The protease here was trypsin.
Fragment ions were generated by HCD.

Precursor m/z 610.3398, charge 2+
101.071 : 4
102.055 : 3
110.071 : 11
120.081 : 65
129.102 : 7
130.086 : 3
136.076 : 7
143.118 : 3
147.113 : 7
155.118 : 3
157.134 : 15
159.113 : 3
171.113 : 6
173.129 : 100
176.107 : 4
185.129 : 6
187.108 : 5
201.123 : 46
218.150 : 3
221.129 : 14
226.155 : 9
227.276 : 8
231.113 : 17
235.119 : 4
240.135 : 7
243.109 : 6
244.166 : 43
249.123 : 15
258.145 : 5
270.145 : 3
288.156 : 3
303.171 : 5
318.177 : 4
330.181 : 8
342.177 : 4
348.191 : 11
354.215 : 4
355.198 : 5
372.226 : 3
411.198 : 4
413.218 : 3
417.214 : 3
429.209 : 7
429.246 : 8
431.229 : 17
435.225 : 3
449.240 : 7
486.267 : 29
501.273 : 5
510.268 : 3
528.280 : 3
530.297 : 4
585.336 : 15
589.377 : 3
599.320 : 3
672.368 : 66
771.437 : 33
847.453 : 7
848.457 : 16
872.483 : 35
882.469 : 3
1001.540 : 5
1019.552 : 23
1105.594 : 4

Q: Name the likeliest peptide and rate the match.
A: {"SLFTVSVGGQPK": 0.99}

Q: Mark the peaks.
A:
147.113 y_1 +K
244.166 y_2 +P
372.226 y_3 +Q
429.246 y_4 +G
486.267 y_5 +G
585.336 y_6 +V
672.368 y_7 +S
771.437 y_8 +V
872.483 y_9 +T
1019.552 y_10 +F
201.123 b_2 +SL
348.191 b_3 +F
449.240 b_4 +T
848.457 b_9
129.102 y_1-H2O
130.086 y_1-NH3
226.155 y_2-H2O
354.215 y_3-H2O
355.198 y_3-NH3
1001.540 y_10-H2O
501.273 y_10-H2O++
330.181 b_3-H2O
431.229 b_4-H2O
530.297 b_5-H2O
173.129 a_2
159.113 int VS-CO
187.108 int VS
221.129 int FT-CO
231.113 int FT-H2O
243.109 int GGQ
249.123 int FT
270.145 int TVS-H2O
288.156 int TVS
342.177 int VGGQ
435.225 int FTVS
101.071 Q immonium
120.081 F immonium